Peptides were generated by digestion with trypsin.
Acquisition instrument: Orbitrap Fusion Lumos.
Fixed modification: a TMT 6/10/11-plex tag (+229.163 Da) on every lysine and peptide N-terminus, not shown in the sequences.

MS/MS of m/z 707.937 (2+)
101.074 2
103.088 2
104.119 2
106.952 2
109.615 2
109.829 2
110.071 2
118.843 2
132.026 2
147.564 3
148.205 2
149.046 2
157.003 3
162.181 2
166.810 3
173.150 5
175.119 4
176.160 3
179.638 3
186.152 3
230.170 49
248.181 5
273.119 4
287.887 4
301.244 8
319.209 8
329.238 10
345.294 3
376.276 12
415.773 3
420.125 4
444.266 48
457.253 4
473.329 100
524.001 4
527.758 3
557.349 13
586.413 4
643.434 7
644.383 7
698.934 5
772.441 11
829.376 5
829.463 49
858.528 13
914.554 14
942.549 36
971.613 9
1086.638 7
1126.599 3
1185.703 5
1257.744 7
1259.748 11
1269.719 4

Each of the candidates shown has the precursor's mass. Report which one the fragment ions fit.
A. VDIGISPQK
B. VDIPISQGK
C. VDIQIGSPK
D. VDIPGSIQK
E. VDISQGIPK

Choose E, VDISQGIPK. Ion matches (b and y): 7 for A, 7 for B, 9 for C, 7 for D and 14 for E.

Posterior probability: 99%
Assigned peaks:
intact tag 230.170
int(SQG) 273.119
a1 301.244
b1 329.238
y1 376.276
b2 444.266
y2 473.329
b3 557.349
y3 586.413
y4 643.434
b4 644.383
precursor-H2O++ 698.934
b5 772.441
b6 829.463
y6 858.528
a7 914.554
b7 942.549
y7 971.613
y8 1086.638